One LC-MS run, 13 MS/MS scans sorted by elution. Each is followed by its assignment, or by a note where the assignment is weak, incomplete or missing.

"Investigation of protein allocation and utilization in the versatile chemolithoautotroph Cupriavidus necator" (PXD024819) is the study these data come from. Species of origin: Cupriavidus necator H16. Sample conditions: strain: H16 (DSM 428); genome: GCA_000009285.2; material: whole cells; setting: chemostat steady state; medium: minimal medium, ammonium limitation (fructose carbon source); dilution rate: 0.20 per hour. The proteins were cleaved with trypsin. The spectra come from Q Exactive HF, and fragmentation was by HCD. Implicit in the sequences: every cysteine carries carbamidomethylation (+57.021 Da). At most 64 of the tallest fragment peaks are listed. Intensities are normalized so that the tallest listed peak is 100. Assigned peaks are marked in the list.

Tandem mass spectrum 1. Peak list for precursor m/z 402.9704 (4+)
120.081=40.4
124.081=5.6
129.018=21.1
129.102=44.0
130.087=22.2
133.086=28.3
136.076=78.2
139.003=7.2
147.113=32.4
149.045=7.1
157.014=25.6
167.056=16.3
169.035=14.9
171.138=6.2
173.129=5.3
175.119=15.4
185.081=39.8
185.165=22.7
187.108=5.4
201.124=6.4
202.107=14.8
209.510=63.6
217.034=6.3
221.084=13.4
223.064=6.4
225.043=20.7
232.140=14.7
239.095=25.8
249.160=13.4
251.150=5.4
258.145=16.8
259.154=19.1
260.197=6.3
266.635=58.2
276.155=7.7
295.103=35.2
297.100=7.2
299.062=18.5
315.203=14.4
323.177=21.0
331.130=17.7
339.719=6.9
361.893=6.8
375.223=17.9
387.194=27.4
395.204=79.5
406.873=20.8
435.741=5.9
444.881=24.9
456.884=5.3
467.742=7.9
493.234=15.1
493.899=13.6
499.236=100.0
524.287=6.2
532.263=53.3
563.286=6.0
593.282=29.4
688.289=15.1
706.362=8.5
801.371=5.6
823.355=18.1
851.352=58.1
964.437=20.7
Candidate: no peptide assigned

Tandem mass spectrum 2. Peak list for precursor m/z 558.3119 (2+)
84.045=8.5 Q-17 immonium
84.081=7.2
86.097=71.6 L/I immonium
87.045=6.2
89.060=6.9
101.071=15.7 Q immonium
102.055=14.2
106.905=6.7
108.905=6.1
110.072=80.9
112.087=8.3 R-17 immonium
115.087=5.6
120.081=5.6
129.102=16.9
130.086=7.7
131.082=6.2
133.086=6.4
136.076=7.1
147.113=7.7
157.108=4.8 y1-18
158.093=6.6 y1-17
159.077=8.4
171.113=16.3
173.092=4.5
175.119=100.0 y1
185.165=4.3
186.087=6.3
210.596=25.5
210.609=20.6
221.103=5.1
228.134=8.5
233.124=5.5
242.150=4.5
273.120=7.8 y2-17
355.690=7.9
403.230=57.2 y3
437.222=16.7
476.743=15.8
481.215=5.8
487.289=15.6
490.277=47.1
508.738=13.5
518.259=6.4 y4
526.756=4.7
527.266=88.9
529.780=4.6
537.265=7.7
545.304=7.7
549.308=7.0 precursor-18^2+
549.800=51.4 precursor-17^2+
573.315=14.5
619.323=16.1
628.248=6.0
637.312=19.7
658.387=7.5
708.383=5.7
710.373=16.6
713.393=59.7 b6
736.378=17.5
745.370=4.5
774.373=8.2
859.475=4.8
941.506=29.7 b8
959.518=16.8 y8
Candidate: RTVQLDIDR, likely

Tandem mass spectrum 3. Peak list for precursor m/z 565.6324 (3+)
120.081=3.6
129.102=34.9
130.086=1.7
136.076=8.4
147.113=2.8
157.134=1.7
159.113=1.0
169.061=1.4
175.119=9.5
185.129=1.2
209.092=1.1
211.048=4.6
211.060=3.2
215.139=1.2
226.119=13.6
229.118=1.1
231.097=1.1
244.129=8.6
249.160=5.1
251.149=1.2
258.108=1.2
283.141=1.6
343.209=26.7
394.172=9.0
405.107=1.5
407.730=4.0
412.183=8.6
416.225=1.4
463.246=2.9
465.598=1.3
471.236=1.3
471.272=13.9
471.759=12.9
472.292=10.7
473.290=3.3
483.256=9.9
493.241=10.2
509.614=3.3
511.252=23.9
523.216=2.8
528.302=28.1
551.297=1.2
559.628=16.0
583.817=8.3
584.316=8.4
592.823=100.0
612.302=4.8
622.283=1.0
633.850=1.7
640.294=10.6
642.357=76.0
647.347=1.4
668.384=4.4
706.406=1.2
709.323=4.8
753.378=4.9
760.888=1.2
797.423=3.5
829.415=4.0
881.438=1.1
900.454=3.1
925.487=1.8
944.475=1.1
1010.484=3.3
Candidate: not identified

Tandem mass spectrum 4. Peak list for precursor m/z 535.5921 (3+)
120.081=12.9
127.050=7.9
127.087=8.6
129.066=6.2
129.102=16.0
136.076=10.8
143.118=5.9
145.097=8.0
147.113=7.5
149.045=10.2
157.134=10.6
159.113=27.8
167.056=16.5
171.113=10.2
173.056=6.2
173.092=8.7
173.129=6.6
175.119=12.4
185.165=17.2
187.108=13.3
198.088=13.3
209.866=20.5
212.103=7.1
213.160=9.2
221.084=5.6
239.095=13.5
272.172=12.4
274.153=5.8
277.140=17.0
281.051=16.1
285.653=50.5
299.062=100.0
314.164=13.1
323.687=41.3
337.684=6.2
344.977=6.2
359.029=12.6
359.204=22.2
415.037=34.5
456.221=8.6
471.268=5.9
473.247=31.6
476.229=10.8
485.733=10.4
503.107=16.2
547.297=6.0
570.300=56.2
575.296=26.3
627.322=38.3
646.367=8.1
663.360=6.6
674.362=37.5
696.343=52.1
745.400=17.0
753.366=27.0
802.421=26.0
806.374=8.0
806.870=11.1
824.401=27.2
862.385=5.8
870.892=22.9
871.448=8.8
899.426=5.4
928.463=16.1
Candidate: no peptide assigned

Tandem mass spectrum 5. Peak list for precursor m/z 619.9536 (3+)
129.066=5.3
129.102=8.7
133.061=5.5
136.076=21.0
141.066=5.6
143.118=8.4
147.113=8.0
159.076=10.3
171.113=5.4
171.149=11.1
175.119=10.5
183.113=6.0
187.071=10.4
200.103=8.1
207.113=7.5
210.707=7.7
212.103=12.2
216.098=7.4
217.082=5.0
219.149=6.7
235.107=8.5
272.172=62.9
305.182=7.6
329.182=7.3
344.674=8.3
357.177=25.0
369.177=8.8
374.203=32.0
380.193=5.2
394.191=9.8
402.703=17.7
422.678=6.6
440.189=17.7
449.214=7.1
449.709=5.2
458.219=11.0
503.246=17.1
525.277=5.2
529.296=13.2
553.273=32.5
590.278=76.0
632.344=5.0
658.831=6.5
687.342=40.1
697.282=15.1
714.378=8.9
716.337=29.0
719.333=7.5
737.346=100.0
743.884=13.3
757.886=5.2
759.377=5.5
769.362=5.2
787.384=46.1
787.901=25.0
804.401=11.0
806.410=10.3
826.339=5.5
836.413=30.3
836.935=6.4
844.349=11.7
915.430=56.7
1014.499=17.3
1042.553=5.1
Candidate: no reliable match

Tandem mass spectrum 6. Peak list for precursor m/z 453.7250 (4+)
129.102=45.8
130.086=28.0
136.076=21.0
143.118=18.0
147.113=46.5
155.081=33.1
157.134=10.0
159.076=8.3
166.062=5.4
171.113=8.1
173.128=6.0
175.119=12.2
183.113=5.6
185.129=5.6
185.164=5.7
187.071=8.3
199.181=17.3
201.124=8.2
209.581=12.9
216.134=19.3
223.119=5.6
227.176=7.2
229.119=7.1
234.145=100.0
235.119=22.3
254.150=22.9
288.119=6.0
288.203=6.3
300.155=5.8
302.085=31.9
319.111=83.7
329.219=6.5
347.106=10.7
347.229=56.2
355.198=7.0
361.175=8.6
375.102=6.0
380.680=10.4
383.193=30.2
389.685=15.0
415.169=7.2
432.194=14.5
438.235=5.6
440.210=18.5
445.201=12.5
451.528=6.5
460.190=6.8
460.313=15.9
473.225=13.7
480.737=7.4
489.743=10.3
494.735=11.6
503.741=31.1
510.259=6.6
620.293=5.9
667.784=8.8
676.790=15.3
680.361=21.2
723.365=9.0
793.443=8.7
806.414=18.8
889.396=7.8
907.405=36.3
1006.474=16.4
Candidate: no reliable match

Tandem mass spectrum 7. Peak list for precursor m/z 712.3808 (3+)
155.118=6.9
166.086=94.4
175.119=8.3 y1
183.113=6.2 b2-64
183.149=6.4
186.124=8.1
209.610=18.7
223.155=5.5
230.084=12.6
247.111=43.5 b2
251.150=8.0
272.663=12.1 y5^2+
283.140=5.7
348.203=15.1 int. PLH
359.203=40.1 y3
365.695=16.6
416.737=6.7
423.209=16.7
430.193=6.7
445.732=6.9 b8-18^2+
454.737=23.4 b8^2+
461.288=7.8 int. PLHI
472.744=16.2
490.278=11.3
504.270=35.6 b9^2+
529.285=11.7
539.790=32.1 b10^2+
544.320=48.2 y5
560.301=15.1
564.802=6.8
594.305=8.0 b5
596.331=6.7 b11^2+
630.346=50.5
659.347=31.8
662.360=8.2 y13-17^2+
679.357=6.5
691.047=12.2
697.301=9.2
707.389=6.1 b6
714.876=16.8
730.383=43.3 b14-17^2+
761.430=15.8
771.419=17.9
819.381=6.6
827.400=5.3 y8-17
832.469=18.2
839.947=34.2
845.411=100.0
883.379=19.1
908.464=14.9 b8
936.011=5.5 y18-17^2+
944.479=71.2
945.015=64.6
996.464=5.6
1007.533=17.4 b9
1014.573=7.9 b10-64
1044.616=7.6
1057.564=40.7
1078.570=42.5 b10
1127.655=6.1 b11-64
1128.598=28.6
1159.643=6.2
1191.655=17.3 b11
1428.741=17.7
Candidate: VM(ox)PLHISNVALVDANGKPSR at M+1, likely
Probable second peptide in the scan: ATQEIWGSMM(ox)QK (2+), giving 430.193 (b4), 697.301 (y6), 883.379 (y7), 996.464 (y8)

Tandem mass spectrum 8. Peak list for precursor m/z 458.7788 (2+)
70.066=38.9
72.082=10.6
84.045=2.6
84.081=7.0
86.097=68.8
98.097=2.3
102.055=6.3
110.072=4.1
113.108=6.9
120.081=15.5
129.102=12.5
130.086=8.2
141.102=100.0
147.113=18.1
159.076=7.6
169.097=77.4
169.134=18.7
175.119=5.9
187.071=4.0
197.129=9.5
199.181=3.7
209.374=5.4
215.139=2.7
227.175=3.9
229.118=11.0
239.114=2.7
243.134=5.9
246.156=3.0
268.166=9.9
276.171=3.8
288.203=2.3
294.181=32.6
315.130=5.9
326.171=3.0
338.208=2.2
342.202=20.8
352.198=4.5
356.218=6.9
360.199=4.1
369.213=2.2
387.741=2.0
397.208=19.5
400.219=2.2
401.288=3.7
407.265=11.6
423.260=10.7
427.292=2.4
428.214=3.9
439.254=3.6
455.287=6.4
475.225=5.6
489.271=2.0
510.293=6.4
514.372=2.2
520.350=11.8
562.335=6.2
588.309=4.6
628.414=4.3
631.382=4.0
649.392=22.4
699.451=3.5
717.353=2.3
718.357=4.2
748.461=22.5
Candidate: unknown
Seems to contain ions of: HTLPILANLLIR (3+), giving 175.119 (y1), 239.114 (b2), 288.203 (y2), 352.198 (b3), 401.288 (y3), 514.372 (y4), 562.335 (b5), 628.414 (y5), 699.451 (y6)

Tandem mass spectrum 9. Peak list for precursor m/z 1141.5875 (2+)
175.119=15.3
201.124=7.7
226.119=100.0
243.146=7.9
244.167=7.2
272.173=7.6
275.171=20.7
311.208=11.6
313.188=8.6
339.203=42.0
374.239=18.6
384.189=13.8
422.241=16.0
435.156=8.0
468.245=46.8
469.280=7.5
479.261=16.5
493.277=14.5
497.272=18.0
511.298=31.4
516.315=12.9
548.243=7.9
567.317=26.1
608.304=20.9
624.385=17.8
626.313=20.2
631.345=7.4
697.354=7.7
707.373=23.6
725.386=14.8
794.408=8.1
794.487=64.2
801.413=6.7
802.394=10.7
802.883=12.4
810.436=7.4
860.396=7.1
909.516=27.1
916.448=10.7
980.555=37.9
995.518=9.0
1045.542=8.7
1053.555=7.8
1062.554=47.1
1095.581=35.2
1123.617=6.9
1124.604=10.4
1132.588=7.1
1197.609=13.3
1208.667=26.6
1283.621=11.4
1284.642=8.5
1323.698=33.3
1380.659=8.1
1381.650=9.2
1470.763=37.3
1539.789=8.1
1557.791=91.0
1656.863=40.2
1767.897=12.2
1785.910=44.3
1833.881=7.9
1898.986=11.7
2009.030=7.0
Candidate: no confident match

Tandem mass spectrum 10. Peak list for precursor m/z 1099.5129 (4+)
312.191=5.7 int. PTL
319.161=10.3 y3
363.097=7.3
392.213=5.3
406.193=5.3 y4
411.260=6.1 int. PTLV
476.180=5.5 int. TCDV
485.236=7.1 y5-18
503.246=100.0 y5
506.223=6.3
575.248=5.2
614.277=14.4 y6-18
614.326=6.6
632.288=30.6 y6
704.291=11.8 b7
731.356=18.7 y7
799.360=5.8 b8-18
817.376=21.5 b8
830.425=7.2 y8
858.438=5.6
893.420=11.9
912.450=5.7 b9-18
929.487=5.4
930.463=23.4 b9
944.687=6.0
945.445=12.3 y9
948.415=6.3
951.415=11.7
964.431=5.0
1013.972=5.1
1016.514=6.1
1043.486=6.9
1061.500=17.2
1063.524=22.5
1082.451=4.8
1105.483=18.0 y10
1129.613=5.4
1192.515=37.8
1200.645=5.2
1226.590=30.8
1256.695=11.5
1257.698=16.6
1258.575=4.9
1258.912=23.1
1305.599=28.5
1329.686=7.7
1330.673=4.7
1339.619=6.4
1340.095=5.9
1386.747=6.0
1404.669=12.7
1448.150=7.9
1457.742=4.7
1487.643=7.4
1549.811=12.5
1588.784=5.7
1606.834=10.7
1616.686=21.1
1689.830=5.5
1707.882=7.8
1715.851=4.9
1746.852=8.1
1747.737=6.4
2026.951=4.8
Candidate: GIEASDMLLM(ox)PDPNTANVDPFYEEPTLVLTCDVVEPSDGK, likely
Probable second peptide in the scan: RAVEGTPFASLAEQMTGPLIYGISEDAVSSAK (3+), giving 392.213 (y4), 614.326 (b6), 893.420 (y9), 929.487 (b9), 1016.514 (b10), 1063.524 (y11), 1226.590 (y12), 1329.686 (b13), 1457.742 (b14), 1549.811 (y15), 1588.784 (b15), 1606.834 (y16), 1689.830 (b16), 1707.882 (y17), 1746.852 (b17)

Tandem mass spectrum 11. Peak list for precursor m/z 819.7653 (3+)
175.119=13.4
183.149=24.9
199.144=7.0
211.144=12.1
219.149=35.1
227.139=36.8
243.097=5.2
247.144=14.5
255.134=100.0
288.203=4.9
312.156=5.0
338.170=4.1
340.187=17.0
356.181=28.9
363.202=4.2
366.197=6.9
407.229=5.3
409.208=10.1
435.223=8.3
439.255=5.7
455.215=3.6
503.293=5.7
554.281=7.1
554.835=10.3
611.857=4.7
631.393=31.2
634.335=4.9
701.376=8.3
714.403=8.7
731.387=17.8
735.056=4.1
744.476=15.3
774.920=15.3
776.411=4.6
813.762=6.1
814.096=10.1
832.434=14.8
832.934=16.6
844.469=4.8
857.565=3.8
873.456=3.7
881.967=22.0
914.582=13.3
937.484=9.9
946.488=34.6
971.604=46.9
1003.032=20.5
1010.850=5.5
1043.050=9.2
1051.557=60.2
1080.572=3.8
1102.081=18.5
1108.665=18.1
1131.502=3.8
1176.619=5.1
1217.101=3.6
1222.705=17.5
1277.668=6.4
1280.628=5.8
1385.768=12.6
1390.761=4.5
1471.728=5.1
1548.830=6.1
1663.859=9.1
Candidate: unknown

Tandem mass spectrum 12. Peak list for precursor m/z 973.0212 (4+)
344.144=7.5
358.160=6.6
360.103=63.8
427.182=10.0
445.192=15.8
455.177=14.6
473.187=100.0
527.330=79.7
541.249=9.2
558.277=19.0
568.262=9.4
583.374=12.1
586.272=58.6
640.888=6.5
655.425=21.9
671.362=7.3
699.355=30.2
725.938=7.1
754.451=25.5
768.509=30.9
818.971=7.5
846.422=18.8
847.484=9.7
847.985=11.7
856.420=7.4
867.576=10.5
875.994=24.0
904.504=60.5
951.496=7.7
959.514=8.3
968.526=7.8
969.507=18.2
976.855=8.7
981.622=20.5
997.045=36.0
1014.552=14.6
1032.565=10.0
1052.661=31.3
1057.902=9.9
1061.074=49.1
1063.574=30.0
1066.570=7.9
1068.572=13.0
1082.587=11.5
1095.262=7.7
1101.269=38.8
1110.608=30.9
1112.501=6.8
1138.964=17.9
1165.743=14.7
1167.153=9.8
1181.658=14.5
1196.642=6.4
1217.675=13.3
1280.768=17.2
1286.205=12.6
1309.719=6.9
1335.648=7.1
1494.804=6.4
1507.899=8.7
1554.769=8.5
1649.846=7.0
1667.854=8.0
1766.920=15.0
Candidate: no confident match

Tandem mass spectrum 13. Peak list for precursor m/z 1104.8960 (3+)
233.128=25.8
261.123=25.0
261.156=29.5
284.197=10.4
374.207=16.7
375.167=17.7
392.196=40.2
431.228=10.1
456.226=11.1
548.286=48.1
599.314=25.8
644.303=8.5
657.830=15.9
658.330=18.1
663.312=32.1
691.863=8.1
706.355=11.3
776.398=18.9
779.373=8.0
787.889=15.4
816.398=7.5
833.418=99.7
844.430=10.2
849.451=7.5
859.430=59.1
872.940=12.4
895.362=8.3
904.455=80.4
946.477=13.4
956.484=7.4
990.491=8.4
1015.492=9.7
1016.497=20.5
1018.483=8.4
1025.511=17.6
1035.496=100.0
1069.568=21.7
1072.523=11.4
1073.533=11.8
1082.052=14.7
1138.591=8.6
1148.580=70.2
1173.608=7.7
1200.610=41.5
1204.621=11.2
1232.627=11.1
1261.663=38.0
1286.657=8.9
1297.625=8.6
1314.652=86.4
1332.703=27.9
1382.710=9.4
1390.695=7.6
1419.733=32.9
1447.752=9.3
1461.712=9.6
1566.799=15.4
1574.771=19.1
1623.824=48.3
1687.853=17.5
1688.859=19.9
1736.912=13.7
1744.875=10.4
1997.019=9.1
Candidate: not identified